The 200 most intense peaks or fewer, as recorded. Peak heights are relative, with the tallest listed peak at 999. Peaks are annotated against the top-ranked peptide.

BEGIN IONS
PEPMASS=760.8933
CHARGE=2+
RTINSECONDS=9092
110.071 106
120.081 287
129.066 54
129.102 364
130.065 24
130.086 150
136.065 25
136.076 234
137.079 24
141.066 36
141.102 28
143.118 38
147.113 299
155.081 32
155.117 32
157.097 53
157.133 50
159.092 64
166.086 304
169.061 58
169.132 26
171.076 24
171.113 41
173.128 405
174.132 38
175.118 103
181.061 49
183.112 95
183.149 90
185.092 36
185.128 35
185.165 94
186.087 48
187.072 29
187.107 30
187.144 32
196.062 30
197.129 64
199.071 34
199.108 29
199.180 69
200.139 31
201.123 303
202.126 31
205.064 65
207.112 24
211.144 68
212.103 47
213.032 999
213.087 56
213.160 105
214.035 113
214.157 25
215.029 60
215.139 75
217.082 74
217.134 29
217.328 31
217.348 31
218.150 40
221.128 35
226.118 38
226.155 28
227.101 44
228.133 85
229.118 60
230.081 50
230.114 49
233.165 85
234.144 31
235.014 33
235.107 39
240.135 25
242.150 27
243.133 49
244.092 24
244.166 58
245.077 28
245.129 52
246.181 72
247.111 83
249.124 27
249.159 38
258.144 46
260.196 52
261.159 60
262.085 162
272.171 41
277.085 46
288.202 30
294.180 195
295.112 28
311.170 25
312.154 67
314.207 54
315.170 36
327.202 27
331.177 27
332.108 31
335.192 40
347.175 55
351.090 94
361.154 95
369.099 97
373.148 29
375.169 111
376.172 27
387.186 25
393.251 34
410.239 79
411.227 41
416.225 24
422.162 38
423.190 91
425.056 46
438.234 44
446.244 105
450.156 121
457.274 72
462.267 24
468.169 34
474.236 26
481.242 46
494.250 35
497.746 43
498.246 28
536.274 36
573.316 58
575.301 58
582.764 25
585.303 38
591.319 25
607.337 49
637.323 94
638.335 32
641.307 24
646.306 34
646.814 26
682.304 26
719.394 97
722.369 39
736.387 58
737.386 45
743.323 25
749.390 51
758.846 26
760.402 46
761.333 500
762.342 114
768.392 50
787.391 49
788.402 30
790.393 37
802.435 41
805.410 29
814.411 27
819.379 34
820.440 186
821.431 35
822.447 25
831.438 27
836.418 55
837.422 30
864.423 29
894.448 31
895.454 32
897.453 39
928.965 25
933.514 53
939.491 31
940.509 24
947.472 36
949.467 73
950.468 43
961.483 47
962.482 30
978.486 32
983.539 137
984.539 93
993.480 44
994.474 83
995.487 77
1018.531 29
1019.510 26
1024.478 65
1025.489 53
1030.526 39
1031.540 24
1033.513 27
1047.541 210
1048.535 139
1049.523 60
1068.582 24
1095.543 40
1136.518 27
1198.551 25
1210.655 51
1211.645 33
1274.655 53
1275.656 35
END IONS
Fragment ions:
* 147.113 = y1
* 423.190 = y3
* 536.274 = y4
* 637.323 = y5
* 736.387 = y6
* 1047.541 = y9
* 1274.655 = y12
* 247.111 = b2
* 361.154 = b4
* 474.236 = b5
* 129.102 = y1-18
* 130.086 = y1-17
* 258.144 = y2-18
* 983.539 = y9-64
* 183.112 = b2-64
* 240.135 = b3-64
* 410.239 = b5-64
* 446.244 = a5
* 737.386 = y6 13C
* 984.539 = y9-64 13C
* 1048.535 = y9 13C
* 1275.656 = y12 13C
Peptide candidates: {"VM[Oxidation]GGLPDVVTIM[Oxidation]EK": "90%"}
Formula: C65H113N15O22S2 | Calculated monoisotopic mass: 1519.7626 Da | Mass error: +6.2 ppm | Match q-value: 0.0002 | From protein: Myomesin 2a (myom2a, E7EYE1) | Protein positions: 1322-1335 | Species: Danio rerio | Neutral mass: 1519.772 Da | Residues whose order the peaks leave open: V1-M2, P6-V8, M12-E13

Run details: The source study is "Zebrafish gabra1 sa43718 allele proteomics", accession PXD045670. Organism of origin: Danio rerio. Sample conditions: material: whole brain homogenate. Proteins were cut into peptides with trypsin. The mass spectrometer was Q Exactive.